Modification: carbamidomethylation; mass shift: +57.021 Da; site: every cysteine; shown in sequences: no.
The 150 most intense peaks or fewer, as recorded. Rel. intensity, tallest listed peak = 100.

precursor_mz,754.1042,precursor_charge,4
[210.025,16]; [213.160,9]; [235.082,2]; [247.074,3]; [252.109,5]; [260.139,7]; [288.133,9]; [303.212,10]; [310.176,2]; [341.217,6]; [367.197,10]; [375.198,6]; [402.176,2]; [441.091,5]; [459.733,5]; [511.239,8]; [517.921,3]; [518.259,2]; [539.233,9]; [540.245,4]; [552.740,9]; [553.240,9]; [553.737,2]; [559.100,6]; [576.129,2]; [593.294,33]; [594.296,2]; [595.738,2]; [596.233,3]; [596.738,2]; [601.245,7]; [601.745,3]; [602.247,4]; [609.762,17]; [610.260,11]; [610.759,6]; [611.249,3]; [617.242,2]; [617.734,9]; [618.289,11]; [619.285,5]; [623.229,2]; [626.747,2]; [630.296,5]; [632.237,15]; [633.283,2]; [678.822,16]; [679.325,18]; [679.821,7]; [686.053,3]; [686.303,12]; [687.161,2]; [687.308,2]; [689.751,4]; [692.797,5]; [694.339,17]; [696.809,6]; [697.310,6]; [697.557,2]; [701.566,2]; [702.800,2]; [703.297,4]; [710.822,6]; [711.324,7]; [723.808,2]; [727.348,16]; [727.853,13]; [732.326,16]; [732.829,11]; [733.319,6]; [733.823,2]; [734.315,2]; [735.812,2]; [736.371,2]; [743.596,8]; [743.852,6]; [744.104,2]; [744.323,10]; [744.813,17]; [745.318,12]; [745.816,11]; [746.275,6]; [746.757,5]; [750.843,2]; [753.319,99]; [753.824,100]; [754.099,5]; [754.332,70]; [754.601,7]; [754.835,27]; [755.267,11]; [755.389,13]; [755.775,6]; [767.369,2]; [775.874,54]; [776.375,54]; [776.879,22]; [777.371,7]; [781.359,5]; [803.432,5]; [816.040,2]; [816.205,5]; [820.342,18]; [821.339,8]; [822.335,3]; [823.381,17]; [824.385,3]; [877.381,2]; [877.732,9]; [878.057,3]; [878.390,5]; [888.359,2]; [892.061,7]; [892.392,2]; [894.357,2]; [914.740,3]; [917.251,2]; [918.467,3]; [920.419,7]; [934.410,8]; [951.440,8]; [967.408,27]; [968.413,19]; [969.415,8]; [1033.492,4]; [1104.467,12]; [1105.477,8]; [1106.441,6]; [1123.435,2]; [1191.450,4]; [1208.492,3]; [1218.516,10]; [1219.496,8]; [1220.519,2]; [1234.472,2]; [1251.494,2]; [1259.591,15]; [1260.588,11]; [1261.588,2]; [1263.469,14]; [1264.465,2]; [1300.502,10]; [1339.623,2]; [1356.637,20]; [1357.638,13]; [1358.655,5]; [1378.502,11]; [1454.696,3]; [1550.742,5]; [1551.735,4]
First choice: (+43.01)-VIQWCTHHKDDPPPPEDDENKEKR 0.90
Mods: carbamylation on the N-terminus
Formula: C128H193N39O44S
Theoretical neutral mass: 3012.3784 Da
Mass error: +3.1 ppm
Bonds covered: 9 of 23
Protein match: S-phase kinase-associated protein 1 (SKP1, P63208)
Position in protein: 58-81
Neutral mass: 3012.388 Da
Ions assigned:
303.212 y2 +KR
803.432 y6
918.467 y7 +D
459.733 y7^2
1033.492 y8 +D
1259.591 y10 +PE
630.296 y10^2
1356.637 y11 +P
678.822 y11^2
727.348 y12^2 +P
1550.742 y13 +P
775.874 y13^2
877.381 y21^3
732.326 b11^2
1339.623 y11-NH3
767.369 y13-NH3^2
367.197 b3-NH3
723.808 b11-NH3^2
1218.516 b20-H2O^2
754.099 parent^4
518.259 int. PPPPE
633.283 int. PPPPED
679.325 y11^2 isotope
679.821 y11^2 2nd isotope
727.853 y12^2 isotope
732.829 b11^2 isotope
776.375 y13^2 isotope
776.879 y13^2 2nd isotope
1260.588 y10 isotope
1261.588 y10 2nd isotope
1357.638 y11 isotope
1551.735 y13 isotope

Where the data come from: The analysed material came from Homo sapiens. Sample details: strain: LoVo. Proteolysis was carried out with trypsin. Fragmentation method: HCD.